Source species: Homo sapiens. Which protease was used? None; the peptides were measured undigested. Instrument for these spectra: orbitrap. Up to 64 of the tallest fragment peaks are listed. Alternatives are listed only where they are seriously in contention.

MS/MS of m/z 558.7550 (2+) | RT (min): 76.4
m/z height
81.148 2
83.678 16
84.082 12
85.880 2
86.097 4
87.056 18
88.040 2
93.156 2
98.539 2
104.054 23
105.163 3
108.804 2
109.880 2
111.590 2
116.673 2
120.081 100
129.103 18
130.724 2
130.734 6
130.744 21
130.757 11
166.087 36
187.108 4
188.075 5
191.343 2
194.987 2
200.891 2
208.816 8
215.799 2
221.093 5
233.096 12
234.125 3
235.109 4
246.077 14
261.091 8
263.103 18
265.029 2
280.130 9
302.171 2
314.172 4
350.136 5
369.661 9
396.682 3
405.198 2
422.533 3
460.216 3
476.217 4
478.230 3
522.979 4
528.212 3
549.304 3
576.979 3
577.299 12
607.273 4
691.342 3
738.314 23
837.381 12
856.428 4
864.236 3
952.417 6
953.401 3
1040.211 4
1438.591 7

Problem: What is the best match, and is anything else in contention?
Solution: MEKSFDVNF, probability 0.99

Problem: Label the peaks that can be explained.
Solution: 84.08 immonium K-NH3 | 87.06 immonium N | 88.04 immonium D | 104.05 immonium M | 120.08 immonium F | 166.09 y1+ | 233.10 a2+ | 235.11 internal SF | 261.09 b2+ | 263.10 y2-NH3+ | 280.13 y2+ | 350.14 internal SFD | 369.66 b6++ | 476.22 b4+ | 478.23 internal KSFD | 738.31 b6+ | 837.38 b7+ | 856.43 y7+

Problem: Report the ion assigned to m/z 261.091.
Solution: The ion b2+ gives the peak at m/z 261.091; it corresponds to the first 2 residues (ME), charge 1+.

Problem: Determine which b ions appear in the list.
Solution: b2, b4, b6 and b7.